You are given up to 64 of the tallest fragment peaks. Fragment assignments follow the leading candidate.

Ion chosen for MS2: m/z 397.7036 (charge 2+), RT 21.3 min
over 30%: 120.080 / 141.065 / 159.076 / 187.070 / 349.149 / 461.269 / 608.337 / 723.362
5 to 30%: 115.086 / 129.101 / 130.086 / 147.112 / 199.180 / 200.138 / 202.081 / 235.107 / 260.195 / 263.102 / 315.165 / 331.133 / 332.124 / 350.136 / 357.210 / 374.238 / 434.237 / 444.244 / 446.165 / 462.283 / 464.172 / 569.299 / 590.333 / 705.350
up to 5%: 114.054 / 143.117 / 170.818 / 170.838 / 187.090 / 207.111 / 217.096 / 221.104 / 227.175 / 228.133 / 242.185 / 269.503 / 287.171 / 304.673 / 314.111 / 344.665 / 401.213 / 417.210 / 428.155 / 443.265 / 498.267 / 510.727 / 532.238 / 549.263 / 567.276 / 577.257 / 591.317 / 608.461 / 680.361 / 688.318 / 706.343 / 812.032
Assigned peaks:
- y1 +K, 147.112
- y2 +I, 260.195
- y3 +N, 374.238
- y4 +S, 461.269
- y5 +F, 608.337
- y5++, 304.673
- y6 +D, 723.362
- b2 +AD, 187.070
- y1-H2O, 129.101
- y1-NH3, 130.086
- y2-H2O, 242.185
- y3-NH3, 357.210
- y4-NH3, 444.244
- y6-H2O, 705.350
- y6-NH3, 706.343
- a2, 159.076
- int(NI-CO), 200.138
- int(SN), 202.081
- int(FS-CO), 207.111
- int(FS-H2O), 217.096
- int(NI), 228.133
- int(FS), 235.107
- int(DF), 263.102
- int(SNI), 315.165
- int(FSN), 349.149
- int(DFSN), 464.172
- imm F, 120.080
Interpretation: ADFSNIK - confident
Mods: none
Calculated mass: 793.3970 Da
Explained intensity: 70%
Cleavages seen: 6 of 6
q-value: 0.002
Observed mass: 793.393 Da

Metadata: Proteins were proteolysed with trypsin. The instrument was Orbitrap Exploris 480, and the fragmentation method was HCD.